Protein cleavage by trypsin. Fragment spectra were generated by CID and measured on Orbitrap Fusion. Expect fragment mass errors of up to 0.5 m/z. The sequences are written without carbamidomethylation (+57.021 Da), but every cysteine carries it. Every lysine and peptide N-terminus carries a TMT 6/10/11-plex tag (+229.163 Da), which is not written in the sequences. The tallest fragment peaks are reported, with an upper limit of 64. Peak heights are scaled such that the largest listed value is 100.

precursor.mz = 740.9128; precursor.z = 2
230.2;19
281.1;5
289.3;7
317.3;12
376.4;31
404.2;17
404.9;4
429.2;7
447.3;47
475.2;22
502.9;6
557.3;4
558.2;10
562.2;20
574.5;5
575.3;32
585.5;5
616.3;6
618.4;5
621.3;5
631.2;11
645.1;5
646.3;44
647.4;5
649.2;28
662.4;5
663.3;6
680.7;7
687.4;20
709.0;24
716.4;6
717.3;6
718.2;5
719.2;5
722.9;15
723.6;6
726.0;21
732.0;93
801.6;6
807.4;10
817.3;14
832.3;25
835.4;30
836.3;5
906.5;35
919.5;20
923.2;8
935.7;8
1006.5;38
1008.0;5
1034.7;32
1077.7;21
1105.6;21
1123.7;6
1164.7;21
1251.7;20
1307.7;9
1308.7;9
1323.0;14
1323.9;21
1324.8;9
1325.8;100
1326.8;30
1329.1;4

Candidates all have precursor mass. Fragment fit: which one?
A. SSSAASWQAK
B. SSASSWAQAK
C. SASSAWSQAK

Result: B, SSASSWAQAK. b and y ions matched to peaks: 12 for A, 18 for B and 13 for C.

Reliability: very strong
Peak labels:
a1+ 289.3
b1+ 317.3
y1+ or a2+ 376.4
b2+ 404.2
y2-H2O+ 429.2
y2+ or a3+ 447.3
b3+ 475.2
y3-H2O+ 557.3
y3-NH3+ 558.2
b4+ 562.2
y3+ 575.3
a5+ 621.3
b5-H2O+ 631.2
y4+ 646.3
y4+ 13C 647.4
b5+ 649.2
p-H2O++ 732.0
a6+ 807.4
b6-H2O+ 817.3
y5+ 832.3
b6+ 835.4
b6+ 13C 836.3
b7+ 906.5
y6+ 919.5
y7+ 1006.5
b8+ 1034.7
y8+ 1077.7
b9+ 1105.6
y9+ 1164.7